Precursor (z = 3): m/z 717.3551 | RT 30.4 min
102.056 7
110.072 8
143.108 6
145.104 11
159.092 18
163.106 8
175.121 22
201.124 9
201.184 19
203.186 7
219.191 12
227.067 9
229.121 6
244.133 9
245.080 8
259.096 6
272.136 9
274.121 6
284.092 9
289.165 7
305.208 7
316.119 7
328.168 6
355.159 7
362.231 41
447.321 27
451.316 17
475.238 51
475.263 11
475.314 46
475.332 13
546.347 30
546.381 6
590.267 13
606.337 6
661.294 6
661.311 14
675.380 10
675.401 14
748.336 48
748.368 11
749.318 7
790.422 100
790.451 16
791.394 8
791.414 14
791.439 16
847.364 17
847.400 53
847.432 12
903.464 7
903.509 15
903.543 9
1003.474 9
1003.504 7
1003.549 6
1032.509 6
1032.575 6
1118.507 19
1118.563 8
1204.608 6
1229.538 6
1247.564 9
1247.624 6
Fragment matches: 790.422 = b5; 847.400 = y7; 475.238 = y3; 748.336 = y6; 475.314 = b2; 362.231 = b1; 546.347 = b3; 447.321 = a2; 175.121 = y1; 1118.507 = y10; 159.092 = Imm-W; 903.509 = b6; 675.401 = b4; 661.311 = y5; 590.267 = y4; 1247.564 = y11; 272.136 = y2-NH3; 1003.504 = y9; 102.056 = Imm-E; 289.165 = y2; 1204.608 = b9; 1229.538 = y11-H2O
Call: (itraq8)-GLAEDIEN(deam)GVVSADWNR 0.99
Molecular formula: C85[13C]7H144N25[15N]O33; Mass error: -7.4 ppm; Explained intensity: 59%; Cleavages seen: 16 of 16; Source protein: SNU114 homolog (Ahy_B01g055260, A0A445AVQ6); Organism: Arachis hypogaea; Measured neutral mass: 2149.043 Da; Stretches of unproven order: none

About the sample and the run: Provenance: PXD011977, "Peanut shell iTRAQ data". Species of origin: Arachis hypogaea. Conditions of this sample: run type: fraction series; material: shell; extract: high-pH reversed-phase peptide fraction; itraq channels: mixed treatment conditions. The peptides result from digestion with trypsin. Instrument = TripleTOF 5600.